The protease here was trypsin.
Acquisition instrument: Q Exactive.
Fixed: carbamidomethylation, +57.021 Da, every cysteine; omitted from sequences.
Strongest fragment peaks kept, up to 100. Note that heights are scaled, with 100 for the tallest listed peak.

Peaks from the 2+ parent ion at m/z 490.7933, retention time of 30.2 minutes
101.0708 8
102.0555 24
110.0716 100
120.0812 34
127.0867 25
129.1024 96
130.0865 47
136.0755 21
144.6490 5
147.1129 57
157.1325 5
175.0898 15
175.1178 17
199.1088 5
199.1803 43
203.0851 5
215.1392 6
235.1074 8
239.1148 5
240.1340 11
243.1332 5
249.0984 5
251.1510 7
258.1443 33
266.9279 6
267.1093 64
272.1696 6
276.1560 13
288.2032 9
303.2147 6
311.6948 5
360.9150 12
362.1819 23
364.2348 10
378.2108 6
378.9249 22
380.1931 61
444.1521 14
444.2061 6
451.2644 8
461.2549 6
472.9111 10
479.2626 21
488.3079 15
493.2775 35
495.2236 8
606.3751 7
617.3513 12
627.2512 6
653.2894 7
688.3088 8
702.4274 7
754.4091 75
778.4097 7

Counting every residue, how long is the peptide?
8 residues.

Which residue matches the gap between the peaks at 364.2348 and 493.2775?
The difference is 129.0427, which corresponds to glutamate (E), residue mass 129.0426.

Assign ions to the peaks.
102.06 (immonium E); 110.07 (immonium H); 129.10 (y1-H2O); 130.09 (y1-NH3); 147.11 (y1); 199.18 (a2); 215.14 (int(EL-CO)); 239.11 (int(HE-CO)); 243.13 (int(EL)); 249.10 (int(HE-H2O)); 251.15 (int(IH)); 258.14 (y2-H2O); 267.11 (int(HE)); 276.16 (y2); 362.18 (int(IHE-H2O)); 364.23 (b3); 380.19 (int(IHE)); 479.26 (int(HELV)); 488.31 (y4); 493.28 (b4); 617.35 (y5); 754.41 (y6)

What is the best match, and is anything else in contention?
{"LIHELVEK": "99%"}

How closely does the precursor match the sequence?
By calculation the m/z is 490.7924, which means an error of +1.8 ppm.

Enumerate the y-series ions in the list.
y1, y2, y4, y5 and y6.